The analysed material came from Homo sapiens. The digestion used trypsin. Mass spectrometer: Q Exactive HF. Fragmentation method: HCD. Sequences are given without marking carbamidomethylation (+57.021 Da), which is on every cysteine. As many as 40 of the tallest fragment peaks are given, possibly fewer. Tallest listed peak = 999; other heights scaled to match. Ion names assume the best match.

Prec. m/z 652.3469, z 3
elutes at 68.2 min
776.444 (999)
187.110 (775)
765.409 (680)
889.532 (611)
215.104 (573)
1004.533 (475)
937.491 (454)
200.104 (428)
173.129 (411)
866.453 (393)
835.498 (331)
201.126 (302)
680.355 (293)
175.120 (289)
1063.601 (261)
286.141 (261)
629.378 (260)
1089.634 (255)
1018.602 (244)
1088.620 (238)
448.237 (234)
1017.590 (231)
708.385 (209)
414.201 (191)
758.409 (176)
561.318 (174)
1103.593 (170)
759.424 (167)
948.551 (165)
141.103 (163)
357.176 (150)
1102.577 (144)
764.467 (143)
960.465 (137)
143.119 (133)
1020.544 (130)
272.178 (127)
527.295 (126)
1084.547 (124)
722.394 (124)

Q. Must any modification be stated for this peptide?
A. Yes. To report: oxidation on M10.

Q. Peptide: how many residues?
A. Number of residues: 18.

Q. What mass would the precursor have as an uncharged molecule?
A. Result 1954.019 Da; calc: (m/z − 1.00728) × 3.

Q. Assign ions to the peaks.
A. y1 = 175.120; y3 = 448.237; y4 = 561.318; y5 = 708.385; y6 = 765.409; y7 = 866.453; y8 = 937.491; y9 = 1084.547; b2 = 201.126; b8 = 758.409; a2 = 173.129

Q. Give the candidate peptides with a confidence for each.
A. LSTAQSAVLM[+15.9949]ATGFIWSR
Est. probability: 99%
Other candidates: none close
Probably co-isolated: DVAQIFNNILR [z=2] - b2 = 215.104; b3 = 286.141; b4 = 414.201; y5 = 629.378; y6 = 776.444; y7 = 889.532; y8 = 1017.590